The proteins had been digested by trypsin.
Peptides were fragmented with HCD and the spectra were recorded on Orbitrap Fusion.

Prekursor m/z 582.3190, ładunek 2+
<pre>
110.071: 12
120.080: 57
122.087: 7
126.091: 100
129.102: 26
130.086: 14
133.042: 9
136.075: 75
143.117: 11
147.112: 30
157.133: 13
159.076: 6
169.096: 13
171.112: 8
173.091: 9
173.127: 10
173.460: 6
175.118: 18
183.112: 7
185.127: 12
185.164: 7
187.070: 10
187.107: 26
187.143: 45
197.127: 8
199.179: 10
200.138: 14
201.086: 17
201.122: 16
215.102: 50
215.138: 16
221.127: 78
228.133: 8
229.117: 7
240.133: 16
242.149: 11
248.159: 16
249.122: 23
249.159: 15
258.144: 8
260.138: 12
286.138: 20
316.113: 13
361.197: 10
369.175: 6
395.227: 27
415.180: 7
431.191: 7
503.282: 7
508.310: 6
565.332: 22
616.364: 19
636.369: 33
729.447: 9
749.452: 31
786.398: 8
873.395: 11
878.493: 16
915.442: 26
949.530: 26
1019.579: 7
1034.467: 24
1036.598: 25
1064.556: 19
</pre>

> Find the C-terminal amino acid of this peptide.
Lysine, written K.

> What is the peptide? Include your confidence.
VDAELAGLFTK, 0.99

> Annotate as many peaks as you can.
F immonium (120.08); y1-H2O (129.10); y1-NH3 (130.09); y1 (147.11); a2 (187.11); b2 (215.10); internal LAG (242.15); y2 (248.16); a3 (258.14); b3 (286.14); internal DAE (316.11); y3 (395.23); b4 (415.18); y4 (508.31); y5 (565.33); y6 (636.37); y7 (749.45); y8 (878.49); y9 (949.53); y10 (1064.56)

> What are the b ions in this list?
b2, b3 and b4.

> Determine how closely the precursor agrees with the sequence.
By calculation the m/z is 582.3190, which means an error of 0.0 ppm.

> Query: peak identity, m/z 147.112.
The identity of the m/z 147.112 peak is y1: the last residue (K), charge 1+.